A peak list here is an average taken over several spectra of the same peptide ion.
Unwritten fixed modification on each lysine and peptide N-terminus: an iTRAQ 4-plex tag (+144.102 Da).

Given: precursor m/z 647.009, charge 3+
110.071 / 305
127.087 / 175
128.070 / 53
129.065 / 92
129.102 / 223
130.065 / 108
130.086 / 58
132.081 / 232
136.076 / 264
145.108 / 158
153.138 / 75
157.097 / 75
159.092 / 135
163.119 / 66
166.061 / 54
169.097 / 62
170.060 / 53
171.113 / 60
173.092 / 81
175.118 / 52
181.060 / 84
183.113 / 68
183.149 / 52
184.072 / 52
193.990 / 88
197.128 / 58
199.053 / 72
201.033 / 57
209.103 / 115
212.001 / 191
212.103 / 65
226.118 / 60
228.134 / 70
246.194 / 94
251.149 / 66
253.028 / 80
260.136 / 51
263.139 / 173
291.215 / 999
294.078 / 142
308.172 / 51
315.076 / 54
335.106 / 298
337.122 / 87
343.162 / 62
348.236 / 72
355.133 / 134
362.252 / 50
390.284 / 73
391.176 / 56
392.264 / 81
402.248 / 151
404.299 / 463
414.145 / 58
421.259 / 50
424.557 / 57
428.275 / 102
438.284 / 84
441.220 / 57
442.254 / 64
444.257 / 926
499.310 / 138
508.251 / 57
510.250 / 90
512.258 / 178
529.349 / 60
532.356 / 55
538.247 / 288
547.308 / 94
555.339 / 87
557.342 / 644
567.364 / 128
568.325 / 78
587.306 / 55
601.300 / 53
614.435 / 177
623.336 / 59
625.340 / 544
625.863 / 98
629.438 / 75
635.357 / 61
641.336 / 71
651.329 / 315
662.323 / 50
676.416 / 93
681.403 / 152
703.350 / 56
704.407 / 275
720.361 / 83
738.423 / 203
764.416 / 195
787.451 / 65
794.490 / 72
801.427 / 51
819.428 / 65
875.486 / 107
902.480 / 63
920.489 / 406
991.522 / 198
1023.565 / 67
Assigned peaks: y1 (175.12); y3 (441.22); y4 (512.26); y5 (625.34); y6 (738.42); y7 (875.49); b1 (260.14); b2 (391.18); b3 (538.25); b4 (651.33); b5 (764.42); b8++ (601.30); a3 (510.25); a4 (623.34); p-NH3+++ (641.34); H immonium (110.07); W immonium (159.09); cleaved tag (145.11)
Top candidate: DMFILWNHILAHER
Match probability: 99%
Formula: C87[13C]3H135N24[15N]O21S
Monoisotopic mass: 1938.0056 Da
Matched intensity: 21%
Order not fixed by the main ion series: W6-N7, H12-E13

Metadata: The sample material stems from Plasmodium falciparum. How were the ions fragmented? By HCD.